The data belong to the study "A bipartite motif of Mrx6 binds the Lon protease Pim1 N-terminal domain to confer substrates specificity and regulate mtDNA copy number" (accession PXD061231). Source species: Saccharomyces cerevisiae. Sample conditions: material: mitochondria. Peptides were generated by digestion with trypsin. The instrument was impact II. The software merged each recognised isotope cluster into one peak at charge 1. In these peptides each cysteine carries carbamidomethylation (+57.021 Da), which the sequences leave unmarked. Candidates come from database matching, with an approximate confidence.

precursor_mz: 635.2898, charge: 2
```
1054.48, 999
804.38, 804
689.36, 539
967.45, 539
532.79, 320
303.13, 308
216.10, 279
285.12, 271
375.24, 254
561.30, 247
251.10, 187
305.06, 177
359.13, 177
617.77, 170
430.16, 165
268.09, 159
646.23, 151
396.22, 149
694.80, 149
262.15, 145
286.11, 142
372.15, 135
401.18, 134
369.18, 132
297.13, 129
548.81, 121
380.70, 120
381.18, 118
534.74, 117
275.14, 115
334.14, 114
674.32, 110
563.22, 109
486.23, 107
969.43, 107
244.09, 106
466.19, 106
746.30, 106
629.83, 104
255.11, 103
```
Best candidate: SQSYDQGEISR (99%)
PTMs: none
Monoisotopic mass: 1268.5633 Da
Backbone bonds with an ion: 7 of 10
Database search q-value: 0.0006
Source protein: Protein SLF1 (SLF1, Q12034)
Position in protein: 427-437
Precursor neutral mass: 1268.565 Da
Marked peaks: 216.10 (b2), 251.10 (internal-SY), 262.15 (y2), 275.14 (a3), 285.12 (b3-H2O), 286.11 (b3-NH3), 303.13 (b3), 375.24 (y3), 430.16 (internal-DQGE), 466.19 (b4), 561.30 (y5), 563.22 (b5-H2O), 689.36 (y6), 804.38 (y7), 967.45 (y8), 1054.48 (y9)